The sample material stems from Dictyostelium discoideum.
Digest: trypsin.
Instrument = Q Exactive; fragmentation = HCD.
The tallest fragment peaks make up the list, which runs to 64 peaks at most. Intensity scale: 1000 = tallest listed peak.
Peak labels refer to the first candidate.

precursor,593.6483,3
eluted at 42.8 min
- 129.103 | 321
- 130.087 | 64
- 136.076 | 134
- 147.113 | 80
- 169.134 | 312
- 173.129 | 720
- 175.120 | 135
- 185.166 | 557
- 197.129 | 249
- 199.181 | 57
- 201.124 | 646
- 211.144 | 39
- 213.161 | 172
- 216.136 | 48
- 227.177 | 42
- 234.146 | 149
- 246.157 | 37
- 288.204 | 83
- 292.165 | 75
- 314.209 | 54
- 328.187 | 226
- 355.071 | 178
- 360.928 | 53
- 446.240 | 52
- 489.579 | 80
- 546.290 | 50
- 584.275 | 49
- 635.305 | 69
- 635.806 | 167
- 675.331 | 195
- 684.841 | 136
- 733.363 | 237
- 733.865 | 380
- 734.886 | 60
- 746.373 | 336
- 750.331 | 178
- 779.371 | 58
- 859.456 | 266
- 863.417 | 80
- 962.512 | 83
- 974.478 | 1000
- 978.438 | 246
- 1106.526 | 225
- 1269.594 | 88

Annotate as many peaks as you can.
147.113 -> y1 +K; 234.146 -> y2 +S; 750.331 -> y7; 863.417 -> y8 +L; 978.438 -> y9 +D; 1106.526 -> y10 +K; 1269.594 -> y11 +Y; 635.305 -> y11++; 684.841 -> y12++ +V; 733.363 -> y13++ +P; 201.124 -> b2 +SL; 314.209 -> b3 +L; 129.103 -> y1-H2O; 130.087 -> y1-NH3; 216.136 -> y2-H2O; 173.129 -> a2; 136.076 -> imm Y; 733.865 -> y13++ 13C

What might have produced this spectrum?
SLLPVYKDLSGNEESK
Posterior probability: 0.99
Likely co-fragmented peptide: LVDLAEEEIR (2+, m/z 593.83): 175.120 -> y1; 213.161 -> b2; 288.204 -> y2; 328.187 -> b3; 546.290 -> y4; 675.331 -> y5; 746.373 -> y6; 859.456 -> y7; 974.478 -> y8